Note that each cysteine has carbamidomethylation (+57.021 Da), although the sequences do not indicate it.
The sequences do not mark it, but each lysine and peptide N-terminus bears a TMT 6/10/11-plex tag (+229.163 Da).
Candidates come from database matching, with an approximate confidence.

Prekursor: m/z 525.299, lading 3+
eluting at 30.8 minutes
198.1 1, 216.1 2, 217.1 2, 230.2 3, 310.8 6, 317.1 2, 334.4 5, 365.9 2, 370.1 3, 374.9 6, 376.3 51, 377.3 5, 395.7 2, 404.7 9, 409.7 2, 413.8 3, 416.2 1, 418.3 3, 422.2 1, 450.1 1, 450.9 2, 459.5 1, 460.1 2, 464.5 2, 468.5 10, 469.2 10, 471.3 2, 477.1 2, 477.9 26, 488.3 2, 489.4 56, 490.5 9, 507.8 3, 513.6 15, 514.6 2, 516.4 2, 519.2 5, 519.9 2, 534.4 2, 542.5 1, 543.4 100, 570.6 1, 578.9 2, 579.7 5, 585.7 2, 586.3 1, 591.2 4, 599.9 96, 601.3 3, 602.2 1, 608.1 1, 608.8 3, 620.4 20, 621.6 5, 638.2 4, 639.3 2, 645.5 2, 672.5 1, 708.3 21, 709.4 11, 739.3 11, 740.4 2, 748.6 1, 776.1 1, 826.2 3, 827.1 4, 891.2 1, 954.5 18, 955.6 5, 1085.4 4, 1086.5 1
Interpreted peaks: 376.3 = y1 +K, 489.4 = y2 +I, 620.4 = y3 +M, 374.9 = y4++ +Q, 418.3 = y5++ +S, 638.2 = b3 +NFF, 739.3 = b4 +T, 370.1 = b4++, 413.8 = b5++ +S, 954.5 = b6 +Q, 477.9 = b6++, 1085.4 = b7 +M, 543.4 = b7++, 599.9 = b8++ +I, 404.7 = b5-H2O++, 468.5 = y6++ or b6-H2O++, 377.3 = y1 isotope, 490.5 = y2 isotope, 639.3 = b3 isotope, 740.4 = b4 isotope, 955.6 = b6 isotope, 1086.5 = b7 isotope
Candidates:
1. NFFTSQMIK: confident
Monoisotopic mass: 1572.8740 Da | Explained intensity: 74% | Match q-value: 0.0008 | Taxon: Homo sapiens | Observed mass: 1572.875 Da

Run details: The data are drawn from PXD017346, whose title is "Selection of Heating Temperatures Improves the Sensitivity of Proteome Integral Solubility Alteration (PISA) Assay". Material from Homo sapiens was analysed. Conditions of this sample: material: cell line lysate. Cleaved with trypsin. Instrument used: Orbitrap Fusion. Fragmentation used: CID. Expect fragment mass errors of up to 0.5 m/z.